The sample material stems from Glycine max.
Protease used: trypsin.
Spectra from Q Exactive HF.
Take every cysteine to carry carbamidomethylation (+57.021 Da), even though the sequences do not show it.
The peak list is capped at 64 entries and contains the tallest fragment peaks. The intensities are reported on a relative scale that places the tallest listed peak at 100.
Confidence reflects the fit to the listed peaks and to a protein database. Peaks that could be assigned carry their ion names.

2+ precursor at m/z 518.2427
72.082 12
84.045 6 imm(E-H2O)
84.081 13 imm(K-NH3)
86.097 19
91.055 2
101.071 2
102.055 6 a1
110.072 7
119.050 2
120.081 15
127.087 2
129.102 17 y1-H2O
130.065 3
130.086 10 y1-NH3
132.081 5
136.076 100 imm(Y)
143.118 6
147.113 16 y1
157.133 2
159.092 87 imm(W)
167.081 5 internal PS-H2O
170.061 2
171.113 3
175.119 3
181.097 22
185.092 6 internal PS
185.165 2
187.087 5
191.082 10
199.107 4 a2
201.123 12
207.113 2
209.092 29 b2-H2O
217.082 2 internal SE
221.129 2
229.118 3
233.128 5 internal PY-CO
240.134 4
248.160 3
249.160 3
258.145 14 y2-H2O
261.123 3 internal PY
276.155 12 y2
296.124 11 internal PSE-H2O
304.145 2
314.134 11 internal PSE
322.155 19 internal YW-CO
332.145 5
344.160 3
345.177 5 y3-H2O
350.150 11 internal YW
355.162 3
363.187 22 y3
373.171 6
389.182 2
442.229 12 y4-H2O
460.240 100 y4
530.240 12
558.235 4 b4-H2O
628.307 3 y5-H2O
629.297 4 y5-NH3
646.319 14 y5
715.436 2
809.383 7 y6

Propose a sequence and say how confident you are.
EPYWPSEK, secure, 99%

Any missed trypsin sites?
Missed cleavages: none.

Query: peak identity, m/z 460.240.
Peak at m/z 460.240, assigned y4: the last 4 residues (PSEK), charge 1+.

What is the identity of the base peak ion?
For m/z 460.240, the assignment is y4: the last 4 residues (PSEK), charge 1+.